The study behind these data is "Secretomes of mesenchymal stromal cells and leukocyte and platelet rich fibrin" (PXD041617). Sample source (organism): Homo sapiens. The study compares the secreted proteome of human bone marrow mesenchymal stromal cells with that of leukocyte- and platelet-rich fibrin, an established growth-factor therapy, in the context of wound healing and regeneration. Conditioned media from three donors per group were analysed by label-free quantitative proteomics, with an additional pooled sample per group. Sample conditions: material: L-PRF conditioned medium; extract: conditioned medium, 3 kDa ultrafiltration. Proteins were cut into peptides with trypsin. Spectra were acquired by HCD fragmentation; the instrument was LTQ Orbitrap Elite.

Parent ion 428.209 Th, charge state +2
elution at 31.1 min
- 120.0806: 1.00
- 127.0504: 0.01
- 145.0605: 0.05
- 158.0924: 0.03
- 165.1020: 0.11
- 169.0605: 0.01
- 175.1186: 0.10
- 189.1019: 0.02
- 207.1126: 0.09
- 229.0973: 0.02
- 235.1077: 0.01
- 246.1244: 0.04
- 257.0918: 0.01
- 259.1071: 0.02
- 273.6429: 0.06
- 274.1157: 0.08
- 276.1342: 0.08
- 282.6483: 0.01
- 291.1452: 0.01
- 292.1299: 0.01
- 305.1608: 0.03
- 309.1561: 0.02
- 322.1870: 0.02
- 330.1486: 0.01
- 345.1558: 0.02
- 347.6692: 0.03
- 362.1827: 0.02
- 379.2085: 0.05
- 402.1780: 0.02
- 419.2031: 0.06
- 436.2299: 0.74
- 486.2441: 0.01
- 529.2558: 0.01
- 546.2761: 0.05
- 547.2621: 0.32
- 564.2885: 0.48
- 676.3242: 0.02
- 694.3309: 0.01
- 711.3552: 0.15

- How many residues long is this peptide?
  8 amino acid residues.

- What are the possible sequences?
  * GSFQGGFR (prob. 99%)

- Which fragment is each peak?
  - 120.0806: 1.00 immonium F
- 127.0504: 0.01 b(2)-H2O
- 145.0605: 0.05 b(2)
- 158.0924: 0.03 y(1)-NH3
- 165.1020: 0.11 ?
- 169.0605: 0.01 ?
- 175.1186: 0.10 y(1)
- 189.1019: 0.02 ?
- 207.1126: 0.09 int. SF-CO
- 229.0973: 0.02 ?
- 235.1077: 0.01 int. SF
- 246.1244: 0.04 ?
- 257.0918: 0.01 ?
- 259.1071: 0.02 ?
- 273.6429: 0.06 ?
- 274.1157: 0.08 b(3)-H2O
- 276.1342: 0.08 int. FQ
- 282.6483: 0.01 y(5) 2+
- 291.1452: 0.01 ?
- 292.1299: 0.01 b(3)
- 305.1608: 0.03 y(2)-NH3
- 309.1561: 0.02 ?
- 322.1870: 0.02 y(2)
- 330.1486: 0.01 ?
- 345.1558: 0.02 ?
- 347.6692: 0.03 y(6)-NH3 2+
- 362.1827: 0.02 y(3)-NH3
- 379.2085: 0.05 y(3)
- 402.1780: 0.02 b(4)-H2O
- 419.2031: 0.06 prec-H2O 2+
- 436.2299: 0.74 y(4)
- 486.2441: 0.01 ?
- 529.2558: 0.01 ?
- 546.2761: 0.05 ?
- 547.2621: 0.32 y(5)-NH3
- 564.2885: 0.48 y(5)
- 676.3242: 0.02 ?
- 694.3309: 0.01 y(6)-NH3
- 711.3552: 0.15 y(6)